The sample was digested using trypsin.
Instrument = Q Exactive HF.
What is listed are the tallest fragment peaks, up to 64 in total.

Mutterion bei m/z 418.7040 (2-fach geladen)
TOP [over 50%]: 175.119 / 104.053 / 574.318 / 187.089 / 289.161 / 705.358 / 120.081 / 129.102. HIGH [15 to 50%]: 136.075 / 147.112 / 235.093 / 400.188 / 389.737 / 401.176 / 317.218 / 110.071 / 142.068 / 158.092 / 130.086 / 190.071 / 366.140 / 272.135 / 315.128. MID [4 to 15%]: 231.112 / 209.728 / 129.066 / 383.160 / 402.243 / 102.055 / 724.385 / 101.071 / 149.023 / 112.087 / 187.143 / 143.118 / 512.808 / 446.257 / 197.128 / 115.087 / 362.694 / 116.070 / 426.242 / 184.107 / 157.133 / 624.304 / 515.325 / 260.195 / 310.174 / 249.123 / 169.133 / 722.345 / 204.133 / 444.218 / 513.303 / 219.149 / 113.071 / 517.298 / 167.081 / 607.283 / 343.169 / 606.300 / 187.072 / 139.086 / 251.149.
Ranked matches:
* MMGAEGLK (confidence 0.99)
Modifications: none
Theoretical neutral mass: 835.3932 Da
Precursor error: +0.3 ppm
Backbone bonds with an ion: 7 of 7
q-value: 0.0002
Observed mass: 835.393 Da
Ion assignments:
  102.055 imm(E)
  104.053 imm(M)
  129.102 y1-H2O
  130.086 y1-NH3
  147.112 y1
  235.093 a2
  260.195 y2
  315.128 int(GAEG)
  317.218 y3
  446.257 y4
  517.298 y5
  574.318 y6
  705.358 y7